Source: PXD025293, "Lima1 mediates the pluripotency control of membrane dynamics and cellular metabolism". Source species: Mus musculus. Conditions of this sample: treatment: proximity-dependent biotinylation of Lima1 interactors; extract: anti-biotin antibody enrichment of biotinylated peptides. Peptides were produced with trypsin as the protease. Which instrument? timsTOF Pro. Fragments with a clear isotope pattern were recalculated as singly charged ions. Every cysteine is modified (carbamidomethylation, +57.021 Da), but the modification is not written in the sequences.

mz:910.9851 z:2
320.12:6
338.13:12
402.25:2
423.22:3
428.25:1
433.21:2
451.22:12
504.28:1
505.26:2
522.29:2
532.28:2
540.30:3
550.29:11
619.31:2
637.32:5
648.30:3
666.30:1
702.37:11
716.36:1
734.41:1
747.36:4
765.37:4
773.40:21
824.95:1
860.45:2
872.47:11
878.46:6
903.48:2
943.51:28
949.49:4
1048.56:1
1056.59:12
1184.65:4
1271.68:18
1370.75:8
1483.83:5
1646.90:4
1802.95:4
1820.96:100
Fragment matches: 1820.96 -> parent | 943.51 -> y8 | 773.40 -> y6 | 1271.68 -> y11 | 451.22 -> b4 | 1056.59 -> y9 | 338.13 -> b3 | 550.29 -> b5 | 872.47 -> y7 | 702.37 -> y5 | 1370.75 -> y12 | 320.12 -> b3-H2O | 878.46 -> b8 | 1483.83 -> y13 | 637.32 -> b6 | 747.36 -> b7-H2O | 765.37 -> b7 | 1184.65 -> y10 | 949.49 -> b9 | 1646.90 -> y14 | 423.22 -> a4 | 522.29 -> a5 | 619.31 -> b6-H2O | 402.25 -> y3 | 860.45 -> b8-H2O | 433.21 -> b4-H2O | 1048.56 -> b10 | 428.25 -> int. IVSQ
Possible peptides:
#1 SSYIVSQIAVAYHNIR (prob. 99%)
PTMs: none
Calculated monoisotopic mass: 1819.9581 Da
Mass error: -1.3 ppm
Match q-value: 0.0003
Taxon: Mus musculus
Neutral mass: 1819.956 Da
Order not shown by the fragments: Y12-H13, N14-R16